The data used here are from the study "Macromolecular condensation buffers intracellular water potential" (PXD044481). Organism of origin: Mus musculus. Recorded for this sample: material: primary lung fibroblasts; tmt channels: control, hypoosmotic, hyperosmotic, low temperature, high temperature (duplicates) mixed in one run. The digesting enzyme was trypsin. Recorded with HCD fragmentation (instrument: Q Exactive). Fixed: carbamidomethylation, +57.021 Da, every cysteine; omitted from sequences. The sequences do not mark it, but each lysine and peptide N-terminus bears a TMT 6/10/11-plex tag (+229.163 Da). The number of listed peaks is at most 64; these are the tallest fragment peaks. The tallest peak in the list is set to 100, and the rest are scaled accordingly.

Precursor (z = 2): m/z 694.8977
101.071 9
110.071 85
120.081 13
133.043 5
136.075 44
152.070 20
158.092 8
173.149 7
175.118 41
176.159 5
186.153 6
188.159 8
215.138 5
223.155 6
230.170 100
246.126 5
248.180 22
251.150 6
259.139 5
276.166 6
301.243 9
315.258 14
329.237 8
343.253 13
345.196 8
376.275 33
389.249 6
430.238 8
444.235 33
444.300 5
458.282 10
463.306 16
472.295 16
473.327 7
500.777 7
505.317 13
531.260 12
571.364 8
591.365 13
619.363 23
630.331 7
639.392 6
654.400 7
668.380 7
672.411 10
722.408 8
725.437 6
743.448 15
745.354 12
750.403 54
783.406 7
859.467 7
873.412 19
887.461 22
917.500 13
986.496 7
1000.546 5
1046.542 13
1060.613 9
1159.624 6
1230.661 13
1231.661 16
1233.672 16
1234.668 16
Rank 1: LEFMHILTR
Match confidence: near certain, 99%
Modified residues: only the fixed ones
Formula: C61[13C]4H106N15[15N]O15S
Precursor mass error: -2.9 ppm
Matched intensity: 55%
Backbone bonds with an ion: 8 of 8
Source protein: Caspase-3 (Casp3, P70677)
Protein positions: 230-238
Organism: Mus musculus
Observed mass: 1387.781 Da
Residues the ladder does not order: none
What each peak is:
y1	175.12
y2	276.17
y3	389.25
y5	639.39
y7	917.50
y8	1046.54
b1	343.25
b2	472.30
b3	619.36
b4	750.40
b5	887.46
b5++	444.24
b6	1000.55
b6++	500.78
y1-NH3	158.09
y2-NH3	259.14
a1	315.26
a2	444.30
a3	591.37
a4	722.41
a5	859.47
int(LT)	215.14
int(HI-CO)	223.16
int(HI)	251.15
immonium H	110.07
immonium F	120.08
tag ion	230.17